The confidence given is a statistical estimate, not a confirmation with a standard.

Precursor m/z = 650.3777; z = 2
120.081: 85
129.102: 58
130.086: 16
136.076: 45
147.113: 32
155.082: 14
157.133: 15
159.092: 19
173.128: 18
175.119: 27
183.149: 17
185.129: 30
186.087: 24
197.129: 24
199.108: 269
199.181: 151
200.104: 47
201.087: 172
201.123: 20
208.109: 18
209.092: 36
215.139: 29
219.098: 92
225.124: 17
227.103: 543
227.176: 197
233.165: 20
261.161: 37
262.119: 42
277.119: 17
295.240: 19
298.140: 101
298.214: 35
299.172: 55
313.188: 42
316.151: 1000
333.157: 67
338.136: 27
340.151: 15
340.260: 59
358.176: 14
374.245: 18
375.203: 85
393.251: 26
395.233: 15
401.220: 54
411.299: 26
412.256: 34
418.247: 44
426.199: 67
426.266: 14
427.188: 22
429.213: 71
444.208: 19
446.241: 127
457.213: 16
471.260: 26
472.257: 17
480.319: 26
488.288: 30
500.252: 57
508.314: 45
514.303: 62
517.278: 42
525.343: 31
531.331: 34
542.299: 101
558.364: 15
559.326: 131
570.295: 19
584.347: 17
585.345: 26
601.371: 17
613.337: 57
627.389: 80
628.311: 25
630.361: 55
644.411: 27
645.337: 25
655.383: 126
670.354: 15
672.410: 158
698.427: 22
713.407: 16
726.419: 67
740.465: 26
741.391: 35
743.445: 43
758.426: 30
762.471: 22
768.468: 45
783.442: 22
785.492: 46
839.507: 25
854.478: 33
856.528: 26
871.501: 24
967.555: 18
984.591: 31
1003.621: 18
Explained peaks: y2 +EA (219.098), y3 +P (316.151), y4 +Q (444.208), b2 +IL (227.176), b3 +L (340.260), b4 +A (411.299), b5 +N (525.343), b6 +F (672.410), b7 +L (785.492), b8 +A (856.528), b9 +Q (984.591), y2-H2O (201.087), y3-H2O (298.140), y4-H2O (426.199), y4-NH3 (427.188), b5-NH3 (508.314), b6-NH3 (655.383), b7-NH3 (768.468), b8-NH3 (839.507), b9-NH3 (967.555), a2 (199.181), a6 (644.411), int(LA-CO) (157.133), int(LA) (185.129), int(AN) (186.087), int(PE-CO) (199.108), int(AQ) (200.104), int(PE-H2O) (209.092), int(PE) (227.103), int(FL-CO) (233.165), int(FL) (261.161), int(NF) (262.119), int(LLA) (298.214), int(LAN) (299.172), int(LAQ) (313.188), int(ANF) (333.157), int(NFL) (375.203), int(LLAN) (412.256), int(LANF) (446.241), imm(F) (120.081)
Sequence: ILLANFLAQPEA (fairly high)
Modifications: none
Chemical formula: C61H98N14O17
Calculated mass: 1298.7234 Da
Mass error: +13.4 ppm
Intensity explained: 68%
Bonds covered: 9 of 11
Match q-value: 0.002
Peptide ends: one end was not made by the enzyme

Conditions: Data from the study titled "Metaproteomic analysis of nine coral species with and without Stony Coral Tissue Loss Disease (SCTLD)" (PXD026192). Coral skeleton with tissue was lysed in 5% SDS by brushing and tip sonication, then reduced (DTT), alkylated (CAA) and trypsin-digested on micro S-traps; label-free bottom-up LC-MS/MS on an Orbitrap Fusion Lumos. Sample conditions: organism: Pseudodiploria clivosa; material: coral nubbin (tissue with skeleton). Enzyme: trypsin. The data come from Orbitrap Fusion Lumos.